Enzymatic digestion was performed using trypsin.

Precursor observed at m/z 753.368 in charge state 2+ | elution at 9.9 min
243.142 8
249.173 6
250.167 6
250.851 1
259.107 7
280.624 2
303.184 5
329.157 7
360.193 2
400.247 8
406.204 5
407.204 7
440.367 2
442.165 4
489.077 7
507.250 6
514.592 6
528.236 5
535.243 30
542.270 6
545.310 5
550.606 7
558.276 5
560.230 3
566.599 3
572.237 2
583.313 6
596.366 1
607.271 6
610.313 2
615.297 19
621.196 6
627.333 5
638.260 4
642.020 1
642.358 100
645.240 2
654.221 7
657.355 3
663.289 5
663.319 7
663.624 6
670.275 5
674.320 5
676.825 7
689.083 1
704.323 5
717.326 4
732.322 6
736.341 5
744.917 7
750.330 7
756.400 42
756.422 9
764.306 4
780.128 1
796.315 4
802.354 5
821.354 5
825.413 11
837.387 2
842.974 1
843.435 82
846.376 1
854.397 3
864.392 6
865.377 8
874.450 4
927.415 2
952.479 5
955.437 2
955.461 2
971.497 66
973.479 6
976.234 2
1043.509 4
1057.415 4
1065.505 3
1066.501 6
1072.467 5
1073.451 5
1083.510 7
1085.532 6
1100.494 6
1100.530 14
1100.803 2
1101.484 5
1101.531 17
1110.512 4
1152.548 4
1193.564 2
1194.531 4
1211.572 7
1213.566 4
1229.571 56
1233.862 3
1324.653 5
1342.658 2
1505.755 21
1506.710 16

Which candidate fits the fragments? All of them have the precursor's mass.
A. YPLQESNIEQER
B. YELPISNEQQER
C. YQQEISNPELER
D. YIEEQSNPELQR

Option: D; peptide: YIEEQSNPELQR. The number of matched b and y ions is 1 for A, 3 for B, 1 for C and 13 for D.

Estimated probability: 99%
Annotation: 642.36 [y5], 843.44 [y7], 971.50 [y8], 1229.57 [y10], 756.40 [y6], 535.24 [b4], 615.30 [y10++], 1101.53 [y9 13C], 1100.53 [y9], 825.41 [y7-H2O], 1211.57 [y10-H2O], 663.32 [y11-NH3++], 1083.51 [y9-NH3], 750.33 [b6], 507.25 [a4], 732.32 [b6-H2O], 1072.47 [b9-H2O], 545.31 [y4], 1073.45 [b9-NH3], 406.20 [b3], 1324.65 [y11-H2O], 663.29 [b5], 1342.66 [y11], 846.38 [b7-H2O]